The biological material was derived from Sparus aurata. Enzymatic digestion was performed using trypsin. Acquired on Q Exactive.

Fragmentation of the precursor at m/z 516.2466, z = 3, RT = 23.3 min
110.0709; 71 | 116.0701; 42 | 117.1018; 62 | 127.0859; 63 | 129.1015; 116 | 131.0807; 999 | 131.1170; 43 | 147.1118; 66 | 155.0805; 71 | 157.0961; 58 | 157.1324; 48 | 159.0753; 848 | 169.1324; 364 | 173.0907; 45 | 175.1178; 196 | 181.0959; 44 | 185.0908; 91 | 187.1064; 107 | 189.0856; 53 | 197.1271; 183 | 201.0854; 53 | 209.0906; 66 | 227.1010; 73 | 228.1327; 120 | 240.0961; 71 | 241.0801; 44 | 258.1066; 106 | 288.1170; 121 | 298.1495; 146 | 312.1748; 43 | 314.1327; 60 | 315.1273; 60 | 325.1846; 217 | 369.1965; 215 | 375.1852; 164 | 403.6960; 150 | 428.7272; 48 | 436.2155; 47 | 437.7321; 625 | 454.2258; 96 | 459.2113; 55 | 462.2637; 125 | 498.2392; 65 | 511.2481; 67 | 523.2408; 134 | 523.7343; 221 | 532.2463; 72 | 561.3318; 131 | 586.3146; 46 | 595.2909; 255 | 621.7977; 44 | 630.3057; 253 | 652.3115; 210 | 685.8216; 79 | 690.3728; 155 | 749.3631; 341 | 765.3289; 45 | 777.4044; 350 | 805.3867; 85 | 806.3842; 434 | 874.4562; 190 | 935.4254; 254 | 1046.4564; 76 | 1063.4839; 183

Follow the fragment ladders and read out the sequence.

For precursor m/z 516.2466 and charge 3+: neutral mass 1545.718 Da.

y ions: C-terminus first, starting mass water plus a proton (19.018):
y1 175.1178: +156.1000 = R
y2 312.1748: +137.0570 = H
y3 369.1965: +57.0217 = G
y4 498.2392: +129.0427 = E
y5 595.2909: +97.0517 = P
y6 652.3115: +57.0206 = G
y7 749.3631: +97.0516 = P
y8 806.3842: +57.0211 = G
y9 935.4254: +129.0412 = E
y10 1063.4839: +128.0585 = Q
Remainder from the last y ion to MH+: 483.24 = residues left unassigned

Starting from a proton (1.007), the b series reads from the N-terminus:
b2 159.0753: +158.0680 = a mass that would fit A + S, or G + T
b3 288.1170: +129.0417 = E

Given the precursor mass, the b ion at 288.1170 and the y ion at 1063.4839 break bonds that are 196.13 apart: a mass that would fit P + V

These steps get as far as {158.0680}E{196.13}QEGPGPEGHR, leaving the gaps open.

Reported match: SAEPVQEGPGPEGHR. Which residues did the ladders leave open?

The gap of 158.0680 is SA, calculated 158.069.
The gap of 196.13 is PV, calculated 196.121.
The peptide's calculated mass is 1545.717 Da.

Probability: 0.99
Assignments: y1 +R (175.1178); y2 +H (312.1748); y3 +G (369.1965); y4 +E (498.2392); y5 +P (595.2909); y5++ (298.1495); y6 +G (652.3115); y7 +P (749.3631); y7++ (375.1852); y8 +G (806.3842); y8++ (403.6960); y9 +E (935.4254); y10 +Q (1063.4839); y10++ (532.2463); y12++ +PV (630.3057); b2 +SA (159.0753); b3 +E (288.1170); y9-H2O++ (459.2113); y10-NH3 (1046.4564); y10-H2O++ (523.2408); y10-NH3++ (523.7343); y12-NH3++ (621.7977); y13-H2O++ (685.8216); a2 (131.0807); internal GP-CO (127.0859); internal GP (155.0805); internal PV-CO (169.1324); internal AE-CO (173.0907); internal PV (197.1271); internal AE (201.0854); internal EP-H2O (209.0906); internal EP (227.1010); internal VQ (228.1327); internal QE-H2O (240.0961); internal QE (258.1066); internal QEG (315.1273); internal PVQ (325.1846); internal EPVQ (454.2258); internal PVQEG (511.2481); H immonium (110.0709)